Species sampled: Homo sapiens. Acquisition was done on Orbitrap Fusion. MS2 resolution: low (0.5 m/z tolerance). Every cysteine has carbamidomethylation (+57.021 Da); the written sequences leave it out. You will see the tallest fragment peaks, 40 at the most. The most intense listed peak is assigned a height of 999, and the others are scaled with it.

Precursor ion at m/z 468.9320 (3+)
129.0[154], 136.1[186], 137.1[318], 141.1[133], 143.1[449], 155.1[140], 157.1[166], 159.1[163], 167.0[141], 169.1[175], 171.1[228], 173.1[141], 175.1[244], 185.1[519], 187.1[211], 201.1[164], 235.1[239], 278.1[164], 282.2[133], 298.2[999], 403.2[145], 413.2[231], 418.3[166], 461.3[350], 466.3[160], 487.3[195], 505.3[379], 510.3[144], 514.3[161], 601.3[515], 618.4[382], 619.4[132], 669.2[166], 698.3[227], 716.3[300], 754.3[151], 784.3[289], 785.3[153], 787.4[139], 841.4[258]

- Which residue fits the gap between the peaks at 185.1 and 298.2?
  The gap comes to 113.1. The residue that fits is leucine or isoleucine (L/I), residue mass 113.1.

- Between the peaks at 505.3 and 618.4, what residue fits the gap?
  Taking the difference yields 113.1, in agreement with leucine or isoleucine (L/I), residue mass 113.1.

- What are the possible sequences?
  - K[Label:13C(6)15N(2)]PAISLADSTDLR[Label:13C(6)15N(4)] | very high

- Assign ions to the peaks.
  * 185.1 = y1+
* 298.2 = y2+
* 403.2 = b8++
* 413.2 = y3+
* 418.3 = b4+
* 487.3 = b5-H2O+
* 505.3 = b5+
* 514.3 = y4+
* 601.3 = y5+
* 618.4 = b6+
* 619.4 = b6+ M+1
* 698.3 = y6-H2O+
* 716.3 = y6+
* 787.4 = y7+

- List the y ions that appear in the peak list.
  y1, y2, y3, y4, y5, y6 and y7.

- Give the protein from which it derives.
  Striatin-interacting protein 1 (STRIP1, Q5VSL9), residues 205 to 217.